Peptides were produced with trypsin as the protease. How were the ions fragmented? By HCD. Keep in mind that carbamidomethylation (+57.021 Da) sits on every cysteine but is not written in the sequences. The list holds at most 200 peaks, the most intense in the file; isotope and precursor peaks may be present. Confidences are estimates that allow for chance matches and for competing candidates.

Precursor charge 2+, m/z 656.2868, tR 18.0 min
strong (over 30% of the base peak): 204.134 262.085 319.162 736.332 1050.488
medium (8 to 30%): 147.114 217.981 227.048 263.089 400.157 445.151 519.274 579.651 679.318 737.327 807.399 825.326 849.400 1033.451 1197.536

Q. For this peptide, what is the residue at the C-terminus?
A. K = lysine.

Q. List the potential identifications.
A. TCNSIGCTVDGK
Est. probability: 0.99
Alternatives: none close

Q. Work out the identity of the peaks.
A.
736.332,y7
262.085,b2
1050.488,y10
319.162,y3
204.134,y2
1033.451,y10-NH3
445.151,b4-H2O
679.318,y6
147.114,y1
263.089,b2 M+1
519.274,y5

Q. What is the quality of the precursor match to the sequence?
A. The error is -0.3 ppm, given a calculated m/z of 656.2870.